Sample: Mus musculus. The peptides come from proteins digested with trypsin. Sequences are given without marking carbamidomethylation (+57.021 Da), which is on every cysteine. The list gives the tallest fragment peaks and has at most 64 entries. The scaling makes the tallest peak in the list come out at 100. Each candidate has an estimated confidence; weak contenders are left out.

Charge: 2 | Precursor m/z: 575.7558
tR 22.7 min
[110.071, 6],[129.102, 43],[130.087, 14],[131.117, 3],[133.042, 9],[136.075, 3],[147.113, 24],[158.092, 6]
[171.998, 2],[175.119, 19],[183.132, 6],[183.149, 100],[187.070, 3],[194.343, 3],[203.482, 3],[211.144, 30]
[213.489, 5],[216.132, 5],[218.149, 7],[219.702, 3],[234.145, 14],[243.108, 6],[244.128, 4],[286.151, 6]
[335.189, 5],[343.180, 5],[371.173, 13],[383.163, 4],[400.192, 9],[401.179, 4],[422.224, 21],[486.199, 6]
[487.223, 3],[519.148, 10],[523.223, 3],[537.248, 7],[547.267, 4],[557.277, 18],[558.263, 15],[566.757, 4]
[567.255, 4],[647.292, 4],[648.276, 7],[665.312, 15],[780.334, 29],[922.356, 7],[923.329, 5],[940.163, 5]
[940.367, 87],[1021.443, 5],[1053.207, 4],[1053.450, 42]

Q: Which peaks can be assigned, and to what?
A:
ion	m/z
y1-H2O	129.102
y1-NH3	130.087
immonium C(cam)	133.042
y1	147.113
a2	183.149
b2	211.144
y2-H2O	216.132
y2	234.145
y3	335.189
a3	343.180
b3	371.173
y4	422.224
b4	486.199
int. CDQD	519.148
y5	537.248
precursor-H2O++	566.757
precursor-H2O++ isotope	567.255
y6-H2O	647.292
y6-NH3	648.276
y6	665.312
y7	780.334
y8-H2O	922.356
y8	940.367
y9	1053.450

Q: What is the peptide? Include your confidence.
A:
1) PLCDQDSTSK	0.99